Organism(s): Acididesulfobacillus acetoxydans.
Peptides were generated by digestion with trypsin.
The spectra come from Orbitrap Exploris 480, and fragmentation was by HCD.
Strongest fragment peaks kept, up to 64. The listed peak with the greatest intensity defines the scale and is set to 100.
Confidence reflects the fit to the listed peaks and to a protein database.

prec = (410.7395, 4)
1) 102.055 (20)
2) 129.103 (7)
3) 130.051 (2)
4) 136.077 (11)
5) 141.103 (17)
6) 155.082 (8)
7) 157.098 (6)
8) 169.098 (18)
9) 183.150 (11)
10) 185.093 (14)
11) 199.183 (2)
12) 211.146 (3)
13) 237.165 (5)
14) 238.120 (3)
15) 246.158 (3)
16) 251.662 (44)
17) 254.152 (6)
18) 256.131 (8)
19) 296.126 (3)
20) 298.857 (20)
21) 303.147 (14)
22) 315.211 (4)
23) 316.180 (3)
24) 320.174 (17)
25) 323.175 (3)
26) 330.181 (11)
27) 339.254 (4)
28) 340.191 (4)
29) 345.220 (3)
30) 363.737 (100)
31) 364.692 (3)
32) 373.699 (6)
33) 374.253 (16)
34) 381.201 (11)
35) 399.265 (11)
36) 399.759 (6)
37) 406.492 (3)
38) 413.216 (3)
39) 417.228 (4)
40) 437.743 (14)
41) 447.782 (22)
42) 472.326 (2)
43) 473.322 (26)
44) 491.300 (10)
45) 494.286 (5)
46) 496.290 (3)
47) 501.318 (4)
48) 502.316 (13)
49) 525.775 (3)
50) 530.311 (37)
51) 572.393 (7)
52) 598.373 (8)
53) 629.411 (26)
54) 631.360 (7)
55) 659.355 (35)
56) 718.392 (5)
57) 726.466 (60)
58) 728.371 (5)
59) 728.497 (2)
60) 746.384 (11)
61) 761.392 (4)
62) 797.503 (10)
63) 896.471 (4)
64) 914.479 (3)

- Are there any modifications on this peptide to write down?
  Negative.

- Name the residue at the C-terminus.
  K = lysine.

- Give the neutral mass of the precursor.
  A neutral mass of 1638.929 Da follows from (m/z − 1.00728) × 4.

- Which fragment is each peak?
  {"102.06": "E immonium", "129.10": "y1-18", "136.08": "Y immonium", "141.10": "internal PA-28", "155.08": "internal PG", "157.10": "internal GV", "169.10": "internal PA", "183.15": "internal PI-28", "185.09": "internal SP", "211.15": "internal PI", "237.17": "y4(2+)", "238.12": "internal SPA-18", "254.15": "internal PGV", "256.13": "internal SPA", "298.86": "y9(3+)", "303.15": "b2-17", "315.21": "y6(2+)", "320.17": "b2", "323.18": "internal PAPG", "330.18": "b5(2+)", "340.19": "internal PIE", "363.74": "y7(2+)", "364.69": "b6-18(2+)", "373.70": "b6(2+)", "374.25": "y3", "413.22": "b7-18(2+)", "417.23": "b3", "447.78": "y9(2+)", "473.32": "y4", "491.30": "y10(2+)", "496.29": "internal RPIE", "502.32": "a4", "525.78": "b10-18(2+)", "530.31": "b4", "572.39": "y5", "629.41": "y6", "631.36": "a5", "659.36": "b5", "718.39": "a6", "726.47": "y7", "728.37": "b6-18", "746.38": "b6", "797.50": "y8", "896.47": "b8-18", "914.48": "b8"}

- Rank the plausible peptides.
  YRPIESPAPGVVARK
Confidence in the match: secure
Runners-up: nothing close

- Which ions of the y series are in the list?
  y3, y4, y5, y6, y7, y8, y9 and y10.

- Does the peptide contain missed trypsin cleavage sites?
  missed=1; after R14.